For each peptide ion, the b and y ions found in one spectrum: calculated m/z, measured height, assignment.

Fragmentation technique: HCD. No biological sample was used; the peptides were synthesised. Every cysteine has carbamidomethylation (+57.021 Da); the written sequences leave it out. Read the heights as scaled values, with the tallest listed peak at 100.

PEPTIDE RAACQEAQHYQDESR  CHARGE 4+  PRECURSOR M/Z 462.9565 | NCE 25
-----
150.095 ... 1 <b3²⁺>;
175.119 ... 1 <y1>;
228.146 ... 13 <b2>;
230.110 ... 10 <b4²⁺>;
253.614 ... 1 <y4²⁺>;
262.151 ... 12 <y2>;
294.140 ... 6 <b5²⁺>;
299.183 ... 54 <b3>;
358.661 ... 8 <b6²⁺>;
378.504 ... 1 <y9³⁺>;
391.194 ... 9 <y3>;
394.179 ... 1 <b7²⁺>;
399.175 ... 1 <y6²⁺>;
458.209 ... 8 <b8²⁺>;
459.213 ... 51 <b4>;
464.204 ... 1 <y11³⁺>;
467.704 ... 29 <y7²⁺>;
506.221 ... 16 <y4>;
517.548 ... 1 <y12³⁺>;
531.734 ... 11 <y8²⁺>;
567.252 ... 100 <y9²⁺>;
587.272 ... 25 <b5>;
608.270 ... 2 <b10²⁺>;
631.773 ... 69 <y10²⁺>;
634.279 ... 10 <y5>;
695.803 ... 11 <y11²⁺>;
716.314 ... 7 <b6>;
797.342 ... 18 <y6>;
934.401 ... 10 <y7>
-----

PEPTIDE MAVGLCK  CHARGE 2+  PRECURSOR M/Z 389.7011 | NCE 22
-----
147.113 ... 2 <y1>;
203.085 ... 56 <b2>;
288.662 ... 9 <y5²⁺>;
302.153 ... 8 <b3>;
307.143 ... 10 <y2>;
324.181 ... 1 <y6²⁺>;
359.175 ... 1 <b4>;
420.228 ... 4 <y3>;
472.259 ... 1 <b5>;
477.249 ... 49 <y4>;
576.317 ... 100 <y5>;
632.289 ... 1 <b6>;
647.354 ... 71 <y6>
-----

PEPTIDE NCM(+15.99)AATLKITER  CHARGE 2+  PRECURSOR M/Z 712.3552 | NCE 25
-----
175.119 ... 30 <y1>;
275.081 ... 41 <b2>;
405.209 ... 45 <y3>;
422.116 ... 28 <b3>;
493.153 ... 35 <b4>;
518.293 ... 49 <y4>;
575.318 ... 16 <y10²⁺>;
646.388 ... 41 <y5>;
655.334 ... 100 <y11²⁺>;
860.520 ... 47 <y7>;
931.557 ... 48 <y8>;
1002.594 ... 65 <y9>
-----

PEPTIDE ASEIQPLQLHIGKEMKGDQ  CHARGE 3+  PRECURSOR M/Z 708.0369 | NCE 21
-----
147.076 ... 1 <y1>;
159.076 ... 5 <b2>;
288.119 ... 21 <b3>;
401.203 ... 20 <b4>;
446.713 ... 1 <y8²⁺>;
447.220 ... 1 <y4>;
503.255 ... 1 <y9²⁺>;
529.262 ... 16 <b5>;
571.785 ... 1 <y10²⁺>;
615.846 ... 1 <b11²⁺>;
626.314 ... 1 <b6>;
628.327 ... 2 <y11²⁺>;
692.356 ... 2 <y12²⁺>;
739.398 ... 1 <b7>;
748.898 ... 1 <y13²⁺>;
797.424 ... 100 <y14²⁺>;
861.454 ... 40 <y15²⁺>;
892.419 ... 1 <y8>;
917.996 ... 18 <y16²⁺>;
982.517 ... 6 <y17²⁺>;
988.517 ... 2 <b18²⁺>;
1026.033 ... 1 <y18²⁺>
-----

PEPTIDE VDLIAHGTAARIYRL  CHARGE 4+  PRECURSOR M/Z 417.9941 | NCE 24
-----
132.102 ... 2 <y1>;
215.103 ... 8 <b2>;
328.187 ... 1 <b3>;
386.556 ... 11 <y10³⁺>;
410.235 ... 19 <y11³⁺>;
431.767 ... 1 <y7²⁺>;
447.930 ... 24 <y12³⁺>;
451.266 ... 1 <y3>;
482.290 ... 1 <y8²⁺>;
485.625 ... 43 <y13³⁺>;
510.801 ... 19 <y9²⁺>;
523.967 ... 100 <y14³⁺>;
564.350 ... 1 <y4>;
579.331 ... 24 <y10²⁺>;
614.849 ... 52 <y11²⁺>;
671.391 ... 17 <y12²⁺>
-----

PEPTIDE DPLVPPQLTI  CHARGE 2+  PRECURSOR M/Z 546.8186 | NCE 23
-----
132.102 ... 44 <y1>;
233.150 ... 46 <y2>;
326.171 ... 44 <b3>;
425.239 ... 66 <b4>;
668.398 ... 100 <y6>;
747.404 ... 33 <b7>;
860.488 ... 55 <b8>
-----

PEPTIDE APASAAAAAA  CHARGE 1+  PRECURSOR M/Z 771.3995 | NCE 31
-----
161.092 ... 3 <y2>;
169.097 ... 27 <b2>;
232.129 ... 2 <y3>;
240.134 ... 21 <b3>;
303.166 ... 2 <y4>;
327.166 ... 54 <b4>;
374.203 ... 1 <y5>;
398.203 ... 86 <b5>;
469.241 ... 100 <b6>;
540.278 ... 93 <b7>;
611.315 ... 58 <b8>;
682.352 ... 15 <b9>;
700.362 ... 4 <y9>
-----